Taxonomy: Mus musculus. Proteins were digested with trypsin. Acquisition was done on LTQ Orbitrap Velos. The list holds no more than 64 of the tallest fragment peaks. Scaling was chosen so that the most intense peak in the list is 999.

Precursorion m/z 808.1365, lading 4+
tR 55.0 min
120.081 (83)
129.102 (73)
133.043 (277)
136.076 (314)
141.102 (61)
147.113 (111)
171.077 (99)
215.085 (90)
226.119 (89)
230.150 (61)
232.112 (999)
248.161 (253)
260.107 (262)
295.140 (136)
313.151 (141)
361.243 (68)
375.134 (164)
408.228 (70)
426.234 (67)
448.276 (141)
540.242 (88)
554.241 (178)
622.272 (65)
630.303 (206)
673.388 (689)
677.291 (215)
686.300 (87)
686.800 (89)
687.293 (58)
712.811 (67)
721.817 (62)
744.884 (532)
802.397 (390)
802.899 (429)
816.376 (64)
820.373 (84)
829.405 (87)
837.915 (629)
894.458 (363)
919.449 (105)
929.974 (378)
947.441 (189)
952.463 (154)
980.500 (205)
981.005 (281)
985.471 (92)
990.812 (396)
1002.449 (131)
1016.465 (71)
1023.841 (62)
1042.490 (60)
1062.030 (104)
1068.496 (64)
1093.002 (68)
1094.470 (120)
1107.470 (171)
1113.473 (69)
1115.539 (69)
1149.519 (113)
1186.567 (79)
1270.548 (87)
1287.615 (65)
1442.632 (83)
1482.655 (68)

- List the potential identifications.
  C(cam)VDVRPGYC(cam)YTALAN(deam)GRC(cam)SNQLPQSITK (prob. 98%)

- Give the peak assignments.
  147.113: y(1), 248.161: y(2), 361.243: y(3), 448.276: y(4), 673.388: y(6), 744.884: y(13)++, 802.397: y(14)++, 837.915: y(15)++, 894.458: y(16)++, 929.974: y(17)++, 980.500: y(18)++, 1062.030: y(19)++, 919.449: y(24)+++, 952.463: y(25)+++, 990.812: y(26)+++, 1023.841: y(27)+++, 260.107: b(2), 375.134: b(3), 630.303: b(5), 947.441: b(8), 1107.470: b(9), 554.241: b(9)++, 686.300: b(11)++, 1442.632: b(12), 721.817: b(12)++, 129.102: y(1)-H2O, 230.150: y(2)-H2O, 829.405: y(15)-NH3++, 677.291: b(11)-H2O++, 712.811: b(12)-H2O++, 133.043: a(1), 232.112: a(2), 226.119: internal PQ, 295.140: internal PQS-H2O, 313.151: internal PQS, 426.234: internal LPQS, 136.076: imm. Y, 686.800: b(11)++ iso1, 802.899: y(14)++ iso1, 981.005: y(18)++ iso1

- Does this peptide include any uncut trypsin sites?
  Number missed: 1, directly after R17.